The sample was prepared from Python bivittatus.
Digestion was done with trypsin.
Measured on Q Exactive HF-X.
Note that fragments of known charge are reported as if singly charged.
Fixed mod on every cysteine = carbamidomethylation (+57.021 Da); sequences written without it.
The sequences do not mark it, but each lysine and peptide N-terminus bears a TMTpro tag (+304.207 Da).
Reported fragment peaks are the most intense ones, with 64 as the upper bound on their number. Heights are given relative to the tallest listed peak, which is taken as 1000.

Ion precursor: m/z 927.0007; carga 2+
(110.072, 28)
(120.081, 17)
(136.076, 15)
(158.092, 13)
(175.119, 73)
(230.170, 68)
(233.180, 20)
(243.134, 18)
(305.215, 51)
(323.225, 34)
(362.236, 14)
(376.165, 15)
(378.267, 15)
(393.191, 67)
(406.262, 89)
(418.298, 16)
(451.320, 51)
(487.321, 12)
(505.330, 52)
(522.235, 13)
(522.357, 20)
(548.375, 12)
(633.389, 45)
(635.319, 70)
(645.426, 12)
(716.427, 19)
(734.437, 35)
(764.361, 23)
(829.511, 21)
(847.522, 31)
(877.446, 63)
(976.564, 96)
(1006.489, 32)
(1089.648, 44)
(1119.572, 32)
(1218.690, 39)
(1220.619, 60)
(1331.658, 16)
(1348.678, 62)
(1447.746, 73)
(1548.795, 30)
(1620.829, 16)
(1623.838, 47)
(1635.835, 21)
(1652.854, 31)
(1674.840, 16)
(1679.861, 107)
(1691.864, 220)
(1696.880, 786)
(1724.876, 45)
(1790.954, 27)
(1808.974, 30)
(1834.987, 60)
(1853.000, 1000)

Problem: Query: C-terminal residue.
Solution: R (arginine).

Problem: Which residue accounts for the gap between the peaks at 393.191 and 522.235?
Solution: Subtraction gives 129.044, which matches the residue mass of glutamate (E) (129.043).

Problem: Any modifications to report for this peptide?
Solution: No modification to report.

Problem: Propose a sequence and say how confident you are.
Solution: TVQTLEIELESMR
How sure: very high

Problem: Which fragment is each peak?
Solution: 158.092 [y1-NH3], 175.119 [y1], 305.215 [tag ion], 376.165 [y3-NH3], 378.267 [a1], 393.191 [y3], 406.262 [b1], 487.321 [b2-H2O], 505.330 [b2], 522.235 [y4], 633.389 [b3], 635.319 [y5], 716.427 [b4-H2O], 734.437 [b4], 764.361 [y6], 829.511 [b5-H2O], 847.522 [b5], 877.446 [y7], 976.564 [b6], 1006.489 [y8], 1089.648 [b7], 1119.572 [y9], 1218.690 [b8], 1220.619 [y10], 1331.658 [y11-NH3], 1348.678 [y11], 1447.746 [y12], 1853.000 [precursor]